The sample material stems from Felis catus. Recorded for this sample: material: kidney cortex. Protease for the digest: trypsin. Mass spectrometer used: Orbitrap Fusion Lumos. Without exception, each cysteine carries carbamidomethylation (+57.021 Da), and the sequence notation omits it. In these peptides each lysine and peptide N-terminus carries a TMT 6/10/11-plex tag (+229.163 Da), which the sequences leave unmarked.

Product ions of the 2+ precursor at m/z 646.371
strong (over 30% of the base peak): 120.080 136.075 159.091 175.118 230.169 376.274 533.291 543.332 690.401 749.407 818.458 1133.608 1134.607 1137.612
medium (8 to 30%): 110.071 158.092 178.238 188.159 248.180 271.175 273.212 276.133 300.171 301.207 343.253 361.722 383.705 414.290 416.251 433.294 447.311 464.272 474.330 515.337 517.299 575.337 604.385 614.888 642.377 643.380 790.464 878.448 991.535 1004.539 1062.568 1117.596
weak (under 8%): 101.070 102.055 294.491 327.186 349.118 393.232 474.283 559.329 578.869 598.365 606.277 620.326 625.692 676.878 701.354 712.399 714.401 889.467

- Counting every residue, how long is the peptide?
  The peptide has 8 residues.

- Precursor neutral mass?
  1290.727 Da, i.e. (m/z − 1.00728) × 2.

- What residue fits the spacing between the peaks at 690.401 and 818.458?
  A difference of 128.057 is observed; it matches glutamine (Q), residue mass 128.059.

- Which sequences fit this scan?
  * ALEFQWLR [99%]

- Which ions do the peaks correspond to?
  Q immonium 101.070 | E immonium 102.055 | F immonium 120.080 | y1-NH3 158.092 | W immonium 159.091 | y1 175.118 | whole tag 230.169 | y2-NH3 271.175 | a1 273.212 | b1 301.207 | b2 414.290 | y3 474.283 | a3 515.337 | b3 543.332 | b4 690.401 | y5 749.407 | a5 790.464 | b5 818.458 | y6 878.448 | y7 991.535 | b6 1004.539